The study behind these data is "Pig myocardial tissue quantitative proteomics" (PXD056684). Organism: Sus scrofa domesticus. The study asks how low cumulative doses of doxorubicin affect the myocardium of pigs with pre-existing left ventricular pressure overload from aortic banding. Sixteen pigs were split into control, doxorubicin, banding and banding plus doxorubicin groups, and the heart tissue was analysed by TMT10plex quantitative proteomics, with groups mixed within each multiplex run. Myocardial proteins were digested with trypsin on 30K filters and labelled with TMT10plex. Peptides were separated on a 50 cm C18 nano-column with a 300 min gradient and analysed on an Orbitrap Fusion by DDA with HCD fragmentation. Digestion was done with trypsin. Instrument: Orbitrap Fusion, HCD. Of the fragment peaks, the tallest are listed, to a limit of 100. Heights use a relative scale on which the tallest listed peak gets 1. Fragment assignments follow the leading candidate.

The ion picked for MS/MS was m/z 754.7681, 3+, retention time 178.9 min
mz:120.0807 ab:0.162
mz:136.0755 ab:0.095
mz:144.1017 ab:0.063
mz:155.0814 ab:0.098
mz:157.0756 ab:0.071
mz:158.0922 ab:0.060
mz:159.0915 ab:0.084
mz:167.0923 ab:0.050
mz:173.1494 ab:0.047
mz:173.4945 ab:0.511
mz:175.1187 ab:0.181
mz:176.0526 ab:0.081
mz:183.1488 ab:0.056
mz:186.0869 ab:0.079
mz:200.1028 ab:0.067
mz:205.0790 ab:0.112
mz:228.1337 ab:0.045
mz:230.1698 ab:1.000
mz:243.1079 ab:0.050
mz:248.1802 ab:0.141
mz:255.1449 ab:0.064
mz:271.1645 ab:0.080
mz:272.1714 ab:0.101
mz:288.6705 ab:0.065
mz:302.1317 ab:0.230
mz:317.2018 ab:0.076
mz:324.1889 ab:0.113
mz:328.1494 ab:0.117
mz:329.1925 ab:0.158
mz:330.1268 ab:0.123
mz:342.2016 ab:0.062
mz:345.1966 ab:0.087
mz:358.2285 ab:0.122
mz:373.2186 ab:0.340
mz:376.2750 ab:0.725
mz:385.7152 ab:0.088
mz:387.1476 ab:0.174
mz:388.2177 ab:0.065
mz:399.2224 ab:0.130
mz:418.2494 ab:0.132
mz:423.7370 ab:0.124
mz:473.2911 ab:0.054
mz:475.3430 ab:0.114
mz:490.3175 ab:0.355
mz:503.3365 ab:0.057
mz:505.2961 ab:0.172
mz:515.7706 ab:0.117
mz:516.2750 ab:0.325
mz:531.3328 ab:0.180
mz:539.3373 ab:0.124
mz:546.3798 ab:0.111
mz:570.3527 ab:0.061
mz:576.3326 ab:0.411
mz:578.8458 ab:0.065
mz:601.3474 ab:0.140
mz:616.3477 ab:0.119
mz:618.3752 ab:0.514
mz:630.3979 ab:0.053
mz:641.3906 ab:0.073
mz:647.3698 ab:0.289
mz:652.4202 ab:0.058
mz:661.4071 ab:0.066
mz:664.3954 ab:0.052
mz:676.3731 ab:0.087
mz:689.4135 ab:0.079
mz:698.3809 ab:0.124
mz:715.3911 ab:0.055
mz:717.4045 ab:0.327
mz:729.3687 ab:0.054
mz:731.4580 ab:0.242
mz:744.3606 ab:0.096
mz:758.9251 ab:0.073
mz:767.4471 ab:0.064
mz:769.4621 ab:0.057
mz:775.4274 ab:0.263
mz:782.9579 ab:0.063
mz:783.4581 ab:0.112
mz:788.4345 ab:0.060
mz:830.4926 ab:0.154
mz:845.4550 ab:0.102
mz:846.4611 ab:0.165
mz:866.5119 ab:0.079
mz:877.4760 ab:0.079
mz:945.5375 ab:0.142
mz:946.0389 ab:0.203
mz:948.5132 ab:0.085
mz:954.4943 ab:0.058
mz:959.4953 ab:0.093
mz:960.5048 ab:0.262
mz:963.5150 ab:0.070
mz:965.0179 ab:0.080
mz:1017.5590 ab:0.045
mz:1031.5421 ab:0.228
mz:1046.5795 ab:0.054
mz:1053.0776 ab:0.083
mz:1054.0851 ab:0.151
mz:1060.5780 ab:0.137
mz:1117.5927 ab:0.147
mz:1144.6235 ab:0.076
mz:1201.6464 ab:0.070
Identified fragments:
120.0807 imm(F)
158.0922 y1-17
159.0915 imm(W)
175.1187 y1
230.1698 whole tag
255.1449 y2-17
272.1714 y2
317.2018 b1
373.2186 y3
418.2494 b2
503.3365 a3
531.3328 b3
578.8458 y8(2+)
689.4135 a4
698.3809 y6
717.4045 b4
782.9579 b9(2+)
783.4581 b9(2+) iso1
830.4926 b5
945.5375 b12(2+)
946.0389 b12(2+) iso1
Possible sequences: {"(tmt)-STLWLFETK(tmt)PLDTPR": "firm, 99%"}
Modifications: a TMT 6/10/11-plex tag on the N-terminus and a TMT 6/10/11-plex tag on K9
Precursor mass error: -0.0 ppm
Share of listed intensity explained: 26%
Precursor neutral mass: 2261.282 Da
Order taken from the database: F6-E7, T8-K9, P10-D12